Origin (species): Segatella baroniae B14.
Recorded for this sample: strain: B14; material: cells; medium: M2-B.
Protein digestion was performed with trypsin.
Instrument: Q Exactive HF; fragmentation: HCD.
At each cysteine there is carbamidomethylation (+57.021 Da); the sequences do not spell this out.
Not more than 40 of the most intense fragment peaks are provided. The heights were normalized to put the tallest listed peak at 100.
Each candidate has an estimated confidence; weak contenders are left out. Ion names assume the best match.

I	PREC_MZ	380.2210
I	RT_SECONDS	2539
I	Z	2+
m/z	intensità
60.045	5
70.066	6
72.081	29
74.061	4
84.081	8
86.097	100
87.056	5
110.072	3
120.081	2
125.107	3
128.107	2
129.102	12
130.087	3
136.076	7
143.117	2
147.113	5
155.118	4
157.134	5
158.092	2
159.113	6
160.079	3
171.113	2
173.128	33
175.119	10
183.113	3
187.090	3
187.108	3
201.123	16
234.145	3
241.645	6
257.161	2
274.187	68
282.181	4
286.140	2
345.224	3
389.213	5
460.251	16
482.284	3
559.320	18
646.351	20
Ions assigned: 60.045: Imm-S, 72.081: Imm-V, 86.097: Imm-L/I, 143.117: internal-VA-CO, 158.092: y1-NH3+, 159.113: internal-SV-CO, 171.113: internal-VA, 173.128: a2+, 175.119: y1+, 183.113: b2-H2O+, 187.108: internal-SV, 201.123: b2+, 257.161: y2-NH3+, 274.187: y2+, 282.181: b3-H2O+, 286.140: internal-VAD, 389.213: y3+, 460.251: y4+, 559.320: y5+, 646.351: y6+
Rank 1: LSVADVR
ID confidence: 99%
Modified residues: none; Bonds covered: 6 of 6; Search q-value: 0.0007; Protein match: DNA gyrase subunit A (gyrA, D8DZ12); Position in protein: 783-789; Taxon: Segatella baroniae